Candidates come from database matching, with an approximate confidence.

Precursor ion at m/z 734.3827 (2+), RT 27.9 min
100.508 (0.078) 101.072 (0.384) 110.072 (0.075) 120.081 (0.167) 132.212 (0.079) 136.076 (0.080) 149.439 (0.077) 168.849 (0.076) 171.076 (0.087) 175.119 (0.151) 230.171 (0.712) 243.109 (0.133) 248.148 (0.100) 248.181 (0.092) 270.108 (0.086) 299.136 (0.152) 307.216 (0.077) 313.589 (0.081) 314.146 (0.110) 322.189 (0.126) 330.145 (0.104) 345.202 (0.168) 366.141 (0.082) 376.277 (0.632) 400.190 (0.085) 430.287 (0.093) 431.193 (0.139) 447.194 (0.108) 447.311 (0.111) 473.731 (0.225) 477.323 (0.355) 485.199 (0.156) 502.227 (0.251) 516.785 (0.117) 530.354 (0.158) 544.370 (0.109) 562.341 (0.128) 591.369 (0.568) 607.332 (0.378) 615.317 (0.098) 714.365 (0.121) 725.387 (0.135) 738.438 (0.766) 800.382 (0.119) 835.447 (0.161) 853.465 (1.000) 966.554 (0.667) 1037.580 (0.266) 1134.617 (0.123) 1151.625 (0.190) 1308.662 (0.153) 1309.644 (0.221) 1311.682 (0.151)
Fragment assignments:
* 101.072 = Q immonium
* 120.081 = F immonium
* 171.076 = b2-H2O
* 230.171 = whole tag
* 243.109 = QN internal
* 299.136 = b3-H2O
* 314.146 = QNA internal
* 330.145 = SQN internal
* 376.277 = y1
* 431.193 = b4
* 477.323 = y2
* 485.199 = b5-NH3
* 502.227 = b5
* 591.369 = y3
* 615.317 = b6
* 725.387 = precursor-H2O++
* 738.438 = y4
* 835.447 = y5-H2O
* 853.465 = y5
* 966.554 = y6
* 1037.580 = y7
* 1134.617 = y8-NH3
* 1151.625 = y8
Candidate: TSQNALDFNTK(+229.16) (high, 99%)
Chemical formula: C60[13C]4H103N16[15N]O22
Theoretical neutral mass: 1466.7568 Da
Error: -4.1 ppm
Share of listed intensity explained: 67%
Bonds covered: 8 of 10
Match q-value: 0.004
Organism: Mus musculus
Neutral mass: 1466.751 Da
Residues the ladder does not order: T1-Q3

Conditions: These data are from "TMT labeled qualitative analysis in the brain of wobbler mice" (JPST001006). The sample was sourced from Mus musculus. The study compares brain proteomes of wobbler mice, a model of amyotrophic lateral sclerosis (ALS), with wild-type littermates. Samples were TMT-labelled, pooled and fractionated at high pH; each run is one fraction of the pooled mixture. Sample details: material: brain; tmt mix: wobbler and wild type; fraction: 5. The peptides come from proteins digested with trypsin. MS used: Q Exactive.